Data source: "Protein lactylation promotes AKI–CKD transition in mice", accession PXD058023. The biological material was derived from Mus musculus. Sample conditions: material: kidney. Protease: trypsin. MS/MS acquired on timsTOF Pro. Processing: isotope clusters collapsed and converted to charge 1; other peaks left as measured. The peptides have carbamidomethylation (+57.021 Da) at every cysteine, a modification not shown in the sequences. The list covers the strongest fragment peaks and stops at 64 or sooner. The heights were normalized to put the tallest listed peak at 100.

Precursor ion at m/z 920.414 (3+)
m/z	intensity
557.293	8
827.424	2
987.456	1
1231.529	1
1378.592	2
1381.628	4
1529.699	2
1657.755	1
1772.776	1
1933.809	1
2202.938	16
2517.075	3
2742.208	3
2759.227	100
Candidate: YK[hydroxyisobutyryl]DSAQKDDMIFEDCGNVPSEPK
Assignment confidence: very weak
Other contenders: YKDSAQK[hydroxyisobutyryl]DDMIFEDCGNVPSEPK [very weak]
Measured neutral mass: 2758.220 Da
Assignments for the first candidate: {"557.293": "y5", "827.424": "y8", "987.456": "y9", "1231.529": "y11", "1378.592": "y12", "1381.628": "b11", "1657.755": "b13", "1772.776": "b14", "2202.938": "b18", "2759.227": "precursor"}